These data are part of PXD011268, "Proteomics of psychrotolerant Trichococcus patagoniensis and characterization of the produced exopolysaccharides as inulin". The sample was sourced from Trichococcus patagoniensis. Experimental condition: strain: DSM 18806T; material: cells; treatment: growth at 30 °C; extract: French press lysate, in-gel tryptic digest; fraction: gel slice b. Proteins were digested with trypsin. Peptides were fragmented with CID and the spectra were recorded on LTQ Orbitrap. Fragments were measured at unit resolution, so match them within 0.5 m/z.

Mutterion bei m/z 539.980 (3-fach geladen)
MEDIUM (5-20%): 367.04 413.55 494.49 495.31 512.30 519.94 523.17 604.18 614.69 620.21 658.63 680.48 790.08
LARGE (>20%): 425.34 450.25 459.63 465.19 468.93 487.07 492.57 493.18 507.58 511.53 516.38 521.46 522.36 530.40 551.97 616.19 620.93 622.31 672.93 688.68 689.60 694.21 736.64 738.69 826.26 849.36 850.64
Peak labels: 622.31 (y5); 826.26 (y7 +GF); 413.55 (y7++); 620.21 (y11++); 688.68 (y12++ +H); 459.63 (y12+++); 738.69 (y13++ +V); 492.57 (y13+++); 516.38 (y14+++ +A); 450.25 (b5); 849.36 (b9); 425.34 (b9++); 736.64 (b14++); 604.18 (b12++ or y5-H2O)
Peptide call: AAVHAITQGFPLHKK (prob. 0.99)
Calculated mass: 1616.9151 Da; Bond coverage: 9 of 14; Neutral mass: 1616.918 Da; Residues the ladder does not order: I6-Q8, P11-K14